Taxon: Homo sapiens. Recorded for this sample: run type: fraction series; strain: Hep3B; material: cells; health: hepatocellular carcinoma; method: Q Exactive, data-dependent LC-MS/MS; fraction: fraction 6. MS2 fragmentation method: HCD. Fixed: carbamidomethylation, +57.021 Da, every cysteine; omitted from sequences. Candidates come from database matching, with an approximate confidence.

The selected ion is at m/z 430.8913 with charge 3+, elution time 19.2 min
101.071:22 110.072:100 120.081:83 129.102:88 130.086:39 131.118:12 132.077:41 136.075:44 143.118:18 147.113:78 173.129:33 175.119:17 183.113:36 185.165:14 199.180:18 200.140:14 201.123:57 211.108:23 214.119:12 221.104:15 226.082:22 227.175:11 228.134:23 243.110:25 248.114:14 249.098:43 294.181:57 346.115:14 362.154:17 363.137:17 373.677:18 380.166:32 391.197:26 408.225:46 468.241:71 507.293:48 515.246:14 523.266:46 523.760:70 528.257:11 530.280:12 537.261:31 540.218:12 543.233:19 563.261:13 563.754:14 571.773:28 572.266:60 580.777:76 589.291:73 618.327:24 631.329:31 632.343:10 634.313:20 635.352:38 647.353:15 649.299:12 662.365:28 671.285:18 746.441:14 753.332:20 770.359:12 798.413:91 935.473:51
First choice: LNQHYQVNFK 99%
Mods: none; Molecular formula: C59H87N17O16; Share of listed intensity explained: 61%; Cleavages seen: 9 of 9; Protein match: Bifunctional glutamate/proline--tRNA ligase (EPRS1, P07814); Residues: 220-229
Identified fragments: 110.07 = immonium H, 798.41 = y6, 129.10 = y1-H2O, 120.08 = immonium F, 147.11 = y1, 580.78 = y9-NH3++, 589.29 = y9++, 468.24 = y7++, 523.76 = y8-NH3++, 294.18 = y2, 935.47 = y7, 507.29 = y4, 408.23 = y3, 136.08 = immonium Y, 130.09 = y1-NH3, 635.35 = y5, 380.17 = internal NQH, 391.20 = y3-NH3, 243.11 = internal NQ, 618.33 = y5-NH3, 211.11 = b2-NH3, 228.13 = b2, 101.07 = immonium Q, 543.23 = internal NQHY, 200.14 = a2, 214.12 = internal VN, 528.26 = internal HYQV